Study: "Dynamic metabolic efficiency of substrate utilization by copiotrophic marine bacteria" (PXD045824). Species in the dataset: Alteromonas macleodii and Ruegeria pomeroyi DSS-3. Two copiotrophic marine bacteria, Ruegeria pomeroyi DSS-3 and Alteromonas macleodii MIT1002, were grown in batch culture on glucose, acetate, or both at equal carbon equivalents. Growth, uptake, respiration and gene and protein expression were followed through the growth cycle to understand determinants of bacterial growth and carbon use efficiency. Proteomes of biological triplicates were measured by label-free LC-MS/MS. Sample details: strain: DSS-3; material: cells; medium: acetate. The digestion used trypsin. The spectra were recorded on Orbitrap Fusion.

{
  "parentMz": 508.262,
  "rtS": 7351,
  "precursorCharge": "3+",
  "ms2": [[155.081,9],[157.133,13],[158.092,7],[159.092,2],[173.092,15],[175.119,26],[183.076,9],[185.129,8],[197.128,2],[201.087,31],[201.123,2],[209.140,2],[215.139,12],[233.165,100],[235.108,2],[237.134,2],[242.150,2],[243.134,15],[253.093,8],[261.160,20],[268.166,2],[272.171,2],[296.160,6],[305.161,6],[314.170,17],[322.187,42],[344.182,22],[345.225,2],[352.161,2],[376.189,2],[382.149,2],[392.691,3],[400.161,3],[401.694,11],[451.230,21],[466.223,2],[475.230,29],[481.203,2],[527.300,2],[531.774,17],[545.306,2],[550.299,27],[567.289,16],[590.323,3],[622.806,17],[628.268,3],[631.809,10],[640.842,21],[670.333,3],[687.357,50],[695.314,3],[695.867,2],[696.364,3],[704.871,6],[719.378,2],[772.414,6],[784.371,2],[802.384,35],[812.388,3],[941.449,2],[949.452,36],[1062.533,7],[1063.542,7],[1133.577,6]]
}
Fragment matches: y1 +R at 175.12, y2 +F at 322.19, y3 +E at 451.23, y4 +V at 550.30, y5 +H at 687.36, y5^2 at 344.18, y6 +D at 802.38, y6^2 at 401.69, y7 +F at 949.45, y7^2 at 475.23, y8 +L at 1062.53, y8^2 at 531.77, y9 +A at 1133.58, y9^2 at 567.29, y10^2 +E at 631.81, b2 +FL at 261.16, y1-NH3 at 158.09, y2-NH3 at 305.16, y5-NH3 at 670.33, y6-H2O at 784.37, y6-H2O^2 at 392.69, y7-H2O^2 at 466.22, y10-H2O^2 at 622.81, a2 at 233.17, int(AL-CO) at 157.13, int(EA-CO) at 173.09, int(EA-H2O) at 183.08, int(AL) at 185.13, int(EA) at 201.09, int(HV-CO) at 209.14, int(LE-CO) at 215.14, int(HV) at 237.13, int(LE) at 243.13, int(DH) at 253.09, int(LEA-H2O) at 296.16, int(LEA) at 314.17, int(DHV) at 352.16, int(LFD) at 376.19, int(FDH) at 400.16, int(DHVE) at 481.20, y8 13C at 1063.54
Leading candidate: FLEALFDHVEFR
Estimated confidence: near certain, 99%
Modifications: none | Calculated mass: 1521.7616 Da | Share of listed intensity explained: 89% | Backbone bonds with an ion: 10 of 11 | Source protein: Uncharacterized protein (HW564_05460, A0A850LFI9) | Position in protein: 34-45 | Taxon: Ruegeria pomeroyi